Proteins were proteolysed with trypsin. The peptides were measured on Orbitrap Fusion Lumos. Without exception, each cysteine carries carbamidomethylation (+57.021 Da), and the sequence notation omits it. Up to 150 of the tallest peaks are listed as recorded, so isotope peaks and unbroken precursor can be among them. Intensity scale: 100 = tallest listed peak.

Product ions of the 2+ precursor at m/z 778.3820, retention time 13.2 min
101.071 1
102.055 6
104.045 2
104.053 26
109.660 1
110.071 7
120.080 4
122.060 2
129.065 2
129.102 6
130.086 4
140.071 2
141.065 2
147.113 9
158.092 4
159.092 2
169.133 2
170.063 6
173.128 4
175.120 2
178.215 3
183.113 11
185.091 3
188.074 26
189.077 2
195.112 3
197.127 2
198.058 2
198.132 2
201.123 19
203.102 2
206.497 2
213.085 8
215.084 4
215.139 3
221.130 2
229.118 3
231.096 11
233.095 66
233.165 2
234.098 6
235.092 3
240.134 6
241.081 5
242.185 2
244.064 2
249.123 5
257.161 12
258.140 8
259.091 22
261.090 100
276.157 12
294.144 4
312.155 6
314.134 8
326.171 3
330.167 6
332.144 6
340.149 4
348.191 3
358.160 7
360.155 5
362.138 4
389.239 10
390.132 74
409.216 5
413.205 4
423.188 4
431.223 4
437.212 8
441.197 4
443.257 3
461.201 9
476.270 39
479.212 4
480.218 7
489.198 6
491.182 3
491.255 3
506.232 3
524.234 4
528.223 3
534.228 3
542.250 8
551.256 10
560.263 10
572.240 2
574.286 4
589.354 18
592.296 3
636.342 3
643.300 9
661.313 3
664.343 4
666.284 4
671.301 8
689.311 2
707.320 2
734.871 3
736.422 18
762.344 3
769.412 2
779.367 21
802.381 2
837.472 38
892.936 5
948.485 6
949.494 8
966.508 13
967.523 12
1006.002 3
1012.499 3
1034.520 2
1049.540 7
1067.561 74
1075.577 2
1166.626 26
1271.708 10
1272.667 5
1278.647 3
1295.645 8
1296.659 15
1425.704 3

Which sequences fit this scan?
MEEVTETFLSLEK - 99%

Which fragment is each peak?
immonium E	102.06
immonium M	104.05
immonium F	120.08
y1-H2O	129.10
y1-NH3	130.09
y1	147.11
internal-VT-CO	173.13
internal-VT-H2O	183.11
internal-VT	201.12
internal-TE-CO	203.10
internal-TE-H2O	213.09
internal-EV	229.12
internal-TE	231.10
a2	233.10
a2 M+1	234.10
internal-EE-H2O	241.08
internal-TF	249.12
internal-EE	259.09
b2	261.09
y2	276.16
internal-EVT-H2O	312.16
internal-TET-H2O	314.13
internal-EVT	330.17
internal-TET	332.14
internal-EEV-H2O	340.15
internal-FLS	348.19
internal-EEV	358.16
a3	362.14
y3	389.24
b3	390.13
y4	476.27
internal-TETF	479.21
b4	489.20
b5-H2O	572.24
y5	589.35
y6	736.42
y7	837.47
y8-NH3	949.49
y8	966.51
y9-H2O	1049.54
y9	1067.56
y10	1166.63
y11-NH3	1278.65